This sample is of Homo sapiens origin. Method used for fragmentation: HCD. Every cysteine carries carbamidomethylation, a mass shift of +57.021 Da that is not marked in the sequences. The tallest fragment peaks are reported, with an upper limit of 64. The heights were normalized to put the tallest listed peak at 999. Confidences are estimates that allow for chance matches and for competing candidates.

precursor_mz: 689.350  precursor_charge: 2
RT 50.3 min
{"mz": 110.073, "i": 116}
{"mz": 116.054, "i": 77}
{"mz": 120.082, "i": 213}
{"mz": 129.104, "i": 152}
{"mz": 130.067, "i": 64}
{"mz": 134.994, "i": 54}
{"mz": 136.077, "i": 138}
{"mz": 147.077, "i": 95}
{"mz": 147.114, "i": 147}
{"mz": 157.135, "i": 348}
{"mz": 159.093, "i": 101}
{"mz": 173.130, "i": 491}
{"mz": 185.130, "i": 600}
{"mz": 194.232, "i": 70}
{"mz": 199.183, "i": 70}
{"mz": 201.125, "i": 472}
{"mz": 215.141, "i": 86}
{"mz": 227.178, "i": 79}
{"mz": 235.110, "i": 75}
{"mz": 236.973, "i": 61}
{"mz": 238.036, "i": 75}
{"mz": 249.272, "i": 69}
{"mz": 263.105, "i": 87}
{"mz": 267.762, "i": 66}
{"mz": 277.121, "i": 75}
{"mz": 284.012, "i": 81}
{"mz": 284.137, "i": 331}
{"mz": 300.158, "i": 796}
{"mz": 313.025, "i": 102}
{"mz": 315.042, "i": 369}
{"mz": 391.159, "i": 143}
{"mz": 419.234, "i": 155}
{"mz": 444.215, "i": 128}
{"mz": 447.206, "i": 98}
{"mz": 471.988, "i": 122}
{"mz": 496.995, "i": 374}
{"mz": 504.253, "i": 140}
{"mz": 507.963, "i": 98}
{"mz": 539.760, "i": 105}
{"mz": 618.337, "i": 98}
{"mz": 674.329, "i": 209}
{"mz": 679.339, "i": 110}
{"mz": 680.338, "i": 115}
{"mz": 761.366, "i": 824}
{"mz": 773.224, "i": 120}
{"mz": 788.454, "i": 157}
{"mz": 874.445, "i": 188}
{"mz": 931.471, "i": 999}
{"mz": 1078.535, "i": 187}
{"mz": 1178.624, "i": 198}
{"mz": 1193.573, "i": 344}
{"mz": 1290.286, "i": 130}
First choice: IADFGLSNLYHQ - 99%
Calculated monoisotopic mass: 1376.6725 Da | Matched intensity: 66% | Source protein: NUAK family SNF1-like kinase 2 (NUAK2, Q9H093) | Position in protein: 191-202 | Protein's organism: Homo sapiens | Measured neutral mass: 1376.685 Da
Annotated peaks:
110.073 imm(H)
120.082 imm(F)
136.077 imm(Y)
147.077 y1
157.135 a2
173.130 LS-CO internal
185.130 b2
201.125 LS internal
235.110 DF-CO internal
263.105 DF internal
284.137 y2
300.158 b3
447.206 y3
504.253 b5
539.760 y9 2+
674.329 y5
680.338 prec-H2O 2+
761.366 y6
874.445 y7
931.471 y8
1078.535 y9
1193.573 y10